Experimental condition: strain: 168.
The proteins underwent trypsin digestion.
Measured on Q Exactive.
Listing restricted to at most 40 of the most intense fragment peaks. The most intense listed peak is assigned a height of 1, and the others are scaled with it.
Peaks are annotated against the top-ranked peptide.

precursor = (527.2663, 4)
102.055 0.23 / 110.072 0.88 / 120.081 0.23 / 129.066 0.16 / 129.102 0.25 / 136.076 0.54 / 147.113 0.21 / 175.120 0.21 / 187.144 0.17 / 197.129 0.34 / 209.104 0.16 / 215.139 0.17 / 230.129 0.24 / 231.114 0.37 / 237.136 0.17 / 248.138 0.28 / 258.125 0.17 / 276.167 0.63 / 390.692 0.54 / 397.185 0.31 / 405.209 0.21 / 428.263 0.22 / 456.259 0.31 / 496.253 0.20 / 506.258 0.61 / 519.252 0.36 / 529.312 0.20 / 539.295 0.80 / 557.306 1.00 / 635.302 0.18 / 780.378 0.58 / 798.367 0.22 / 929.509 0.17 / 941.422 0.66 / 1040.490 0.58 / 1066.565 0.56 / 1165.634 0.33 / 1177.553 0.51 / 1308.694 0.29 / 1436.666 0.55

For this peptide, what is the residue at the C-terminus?
R, that is, arginine.

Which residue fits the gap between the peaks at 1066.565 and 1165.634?
Between the peaks lies a gap of 99.069, matching valine (V), for which the residue mass is 99.068.

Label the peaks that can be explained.
175.12 y1
276.17 y2
405.21 y3
506.26 y4
635.30 y5
798.37 y6
941.42 y7
1040.49 y8
1177.55 y9
1436.67 y12
456.26 b4
557.31 b5
929.51 b9
1066.57 b10
1165.63 b11
1308.69 b12
539.30 b5-H2O
102.06 a1
428.26 a4
529.31 a5
187.14 int(IT-CO)
197.13 int(IT-H2O)
209.10 int(AH)
215.14 int(IT)
237.14 int(HV)
397.19 int(STAH)
110.07 Imm-H
136.08 Imm-Y

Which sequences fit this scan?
{"ERGITISTAHVE(+14.02)YETETR": 0.90}

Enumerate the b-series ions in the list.
b4, b5, b9, b10, b11 and b12.

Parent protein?
Elongation factor Tu (tuf, P33166), residues 59 to 76.

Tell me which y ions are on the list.
y1, y2, y3, y4, y5, y6, y7, y8, y9 and y12.